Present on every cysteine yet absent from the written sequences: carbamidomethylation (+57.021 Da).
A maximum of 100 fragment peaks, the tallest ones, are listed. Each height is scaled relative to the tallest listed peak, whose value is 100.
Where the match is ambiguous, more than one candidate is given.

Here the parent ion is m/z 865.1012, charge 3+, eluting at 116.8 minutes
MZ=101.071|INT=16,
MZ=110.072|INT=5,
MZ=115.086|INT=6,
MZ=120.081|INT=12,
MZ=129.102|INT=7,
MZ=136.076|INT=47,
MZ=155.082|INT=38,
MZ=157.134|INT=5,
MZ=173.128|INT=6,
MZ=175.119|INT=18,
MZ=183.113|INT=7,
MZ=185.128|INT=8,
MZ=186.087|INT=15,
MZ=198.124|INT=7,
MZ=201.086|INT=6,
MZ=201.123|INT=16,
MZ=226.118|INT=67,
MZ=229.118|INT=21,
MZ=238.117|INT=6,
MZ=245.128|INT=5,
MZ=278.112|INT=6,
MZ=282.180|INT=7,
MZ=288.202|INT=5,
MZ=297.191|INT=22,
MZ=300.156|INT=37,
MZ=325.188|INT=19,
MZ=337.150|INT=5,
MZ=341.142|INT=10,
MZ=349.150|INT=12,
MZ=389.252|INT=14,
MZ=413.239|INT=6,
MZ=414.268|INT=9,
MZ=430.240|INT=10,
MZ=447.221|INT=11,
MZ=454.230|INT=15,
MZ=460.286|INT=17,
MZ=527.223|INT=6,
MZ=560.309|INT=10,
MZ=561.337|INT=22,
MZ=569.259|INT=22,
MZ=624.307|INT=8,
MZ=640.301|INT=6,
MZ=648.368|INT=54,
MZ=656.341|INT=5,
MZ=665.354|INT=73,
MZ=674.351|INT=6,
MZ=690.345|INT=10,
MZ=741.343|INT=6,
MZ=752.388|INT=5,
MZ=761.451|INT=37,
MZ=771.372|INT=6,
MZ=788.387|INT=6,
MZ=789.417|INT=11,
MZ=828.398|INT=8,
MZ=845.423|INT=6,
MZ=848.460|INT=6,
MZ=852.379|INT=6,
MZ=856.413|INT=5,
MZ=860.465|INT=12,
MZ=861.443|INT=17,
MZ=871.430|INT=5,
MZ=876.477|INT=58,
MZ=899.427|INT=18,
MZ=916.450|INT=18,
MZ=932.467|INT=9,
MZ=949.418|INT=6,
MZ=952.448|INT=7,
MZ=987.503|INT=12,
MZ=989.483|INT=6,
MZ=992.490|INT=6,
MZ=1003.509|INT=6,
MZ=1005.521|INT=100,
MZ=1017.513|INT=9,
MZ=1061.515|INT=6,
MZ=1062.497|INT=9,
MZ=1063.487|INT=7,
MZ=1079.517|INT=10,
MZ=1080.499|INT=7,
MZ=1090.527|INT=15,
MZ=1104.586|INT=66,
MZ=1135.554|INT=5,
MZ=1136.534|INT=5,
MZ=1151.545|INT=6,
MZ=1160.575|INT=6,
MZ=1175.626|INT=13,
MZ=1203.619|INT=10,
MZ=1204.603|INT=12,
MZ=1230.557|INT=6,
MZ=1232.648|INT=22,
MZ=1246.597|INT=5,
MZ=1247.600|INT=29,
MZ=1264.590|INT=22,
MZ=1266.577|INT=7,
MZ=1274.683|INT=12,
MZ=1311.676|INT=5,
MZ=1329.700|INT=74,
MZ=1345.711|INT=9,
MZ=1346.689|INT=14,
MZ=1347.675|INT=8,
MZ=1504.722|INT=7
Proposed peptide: IDALFNNGAYGQPGAVEDLSTATLR
Conf.: 99%
Chemical formula: C113H177N31O39 | Theoretical neutral mass: 2592.2820 Da | Matched intensity: 72% | Bonds covered: 23 of 24 | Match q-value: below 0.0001 | Observed mass: 2592.282 Da | Stretches of unproven order: I1-D2
Labelled peaks:
y9: 1005.521
y13: 1329.700
y13^2: 665.354
internal QP: 226.118
y10: 1104.586
y8: 876.477
y6: 648.368
imm(Y): 136.076
internal PG: 155.082
y7: 761.451
b3: 300.156
b12: 1264.590
y12: 1232.648
internal PGAVED: 569.259
y5: 561.337
b2: 229.118
internal PGAV: 325.188
y1: 175.119
b9: 916.450
b9-NH3: 899.427
y4: 460.286
a2: 201.123
imm(Q): 101.071
internal GQ: 186.087
internal PGAVE: 454.230
y3: 389.252
y11: 1175.626
imm(F): 120.081
internal YGQ: 349.150
y9-H2O: 987.503
internal DALF: 447.221
b5: 560.309
b10: 1079.517
b10-NH3: 1062.497
internal AL: 185.128
b8-NH3: 828.398
internal QP-CO: 198.124
b6: 674.351
b4: 413.239
b7: 788.387
b7-NH3: 771.372
b10-H2O: 1061.515
b8: 845.423
y2: 288.202
b12-H2O: 1246.597
y13-H2O: 1311.676
b11: 1136.534
b6-H2O: 656.341
internal AL-CO: 157.134

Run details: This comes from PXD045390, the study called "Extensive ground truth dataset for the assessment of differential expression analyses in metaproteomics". Proteins were subjected to digestion with trypsin. MS instrument: Orbitrap Exploris 480 | fragmentation: HCD.